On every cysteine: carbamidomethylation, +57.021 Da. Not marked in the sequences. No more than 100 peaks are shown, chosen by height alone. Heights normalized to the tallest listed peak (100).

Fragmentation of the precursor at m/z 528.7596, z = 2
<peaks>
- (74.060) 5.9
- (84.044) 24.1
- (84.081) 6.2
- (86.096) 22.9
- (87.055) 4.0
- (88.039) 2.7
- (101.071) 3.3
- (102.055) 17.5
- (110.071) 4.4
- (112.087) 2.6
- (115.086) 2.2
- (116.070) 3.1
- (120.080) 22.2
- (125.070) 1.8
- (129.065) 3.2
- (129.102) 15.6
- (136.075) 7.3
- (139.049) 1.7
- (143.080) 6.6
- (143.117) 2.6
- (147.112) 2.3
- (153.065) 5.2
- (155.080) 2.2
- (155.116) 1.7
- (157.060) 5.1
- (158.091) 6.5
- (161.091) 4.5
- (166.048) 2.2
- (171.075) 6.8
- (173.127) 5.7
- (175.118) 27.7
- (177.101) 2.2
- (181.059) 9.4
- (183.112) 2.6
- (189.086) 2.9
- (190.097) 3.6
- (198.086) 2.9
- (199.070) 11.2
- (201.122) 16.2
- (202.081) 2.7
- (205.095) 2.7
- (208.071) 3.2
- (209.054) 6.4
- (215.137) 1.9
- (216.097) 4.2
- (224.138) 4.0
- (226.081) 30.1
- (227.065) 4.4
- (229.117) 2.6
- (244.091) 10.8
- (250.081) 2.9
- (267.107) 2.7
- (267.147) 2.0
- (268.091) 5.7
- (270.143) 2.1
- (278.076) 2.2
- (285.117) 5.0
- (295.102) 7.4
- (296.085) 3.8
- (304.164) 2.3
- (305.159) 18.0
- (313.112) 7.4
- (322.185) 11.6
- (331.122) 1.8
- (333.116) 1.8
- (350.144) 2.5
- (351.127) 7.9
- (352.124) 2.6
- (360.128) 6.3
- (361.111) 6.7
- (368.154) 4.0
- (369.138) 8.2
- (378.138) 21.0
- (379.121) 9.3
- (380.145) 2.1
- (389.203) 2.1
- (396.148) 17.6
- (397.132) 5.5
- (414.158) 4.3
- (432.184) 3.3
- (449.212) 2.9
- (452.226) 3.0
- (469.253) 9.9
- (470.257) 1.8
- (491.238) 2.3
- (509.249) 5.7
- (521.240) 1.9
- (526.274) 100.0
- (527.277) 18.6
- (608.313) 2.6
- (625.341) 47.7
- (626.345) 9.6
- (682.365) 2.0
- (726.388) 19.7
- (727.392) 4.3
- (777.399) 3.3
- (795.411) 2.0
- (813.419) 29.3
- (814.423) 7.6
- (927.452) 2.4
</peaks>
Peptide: ENSTVGFFR
Posterior probability: 99%
Modifications: none
Elemental formula: C47H69N13O15
Theoretical neutral mass: 1055.5036 Da
Share of listed intensity explained: 63%
Bond coverage: 7 of 8
Residues the ladder does not order: E1-N2
Annotated peaks:
| m/z | ion |
|---|---|
| 74.060 | immonium T |
| 84.044 | immonium E-18 |
| 87.055 | immonium N |
| 102.055 | a1 |
| 112.087 | immonium R-17 |
| 120.080 | immonium F |
| 158.091 | y1-17 |
| 161.091 | internal ST-28 |
| 171.075 | internal ST-18 |
| 173.127 | internal TV-28 |
| 175.118 | y1 |
| 177.101 | internal GF-28 |
| 183.112 | internal TV-18 |
| 189.086 | internal ST |
| 201.122 | internal TV |
| 202.081 | internal NS |
| 205.095 | internal GF |
| 216.097 | a2 |
| 226.081 | b2-18 |
| 227.065 | b2-17 |
| 244.091 | b2 |
| 304.164 | internal VGF |
| 305.159 | y2-17 |
| 313.112 | b3-18 |
| 322.185 | y2 |
| 331.122 | b3 |
| 414.158 | b4-18 |
| 452.226 | y3-17 |
| 469.253 | y3 |
| 470.257 | y3 13C |
| 509.249 | y4-17 |
| 526.274 | y4 |
| 527.277 | y4 13C |
| 608.313 | y5-17 |
| 625.341 | y5 |
| 626.345 | y5 13C |
| 726.388 | y6 |
| 727.392 | y6 13C |
| 795.411 | y7-18 |
| 813.419 | y7 |
| 814.423 | y7 13C |

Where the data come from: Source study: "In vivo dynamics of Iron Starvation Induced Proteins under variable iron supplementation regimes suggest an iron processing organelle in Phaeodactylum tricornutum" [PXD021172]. The sample derives from Phaeodactylum tricornutum. The proteins underwent trypsin digestion. What were the spectra measured on? Q Exactive Plus.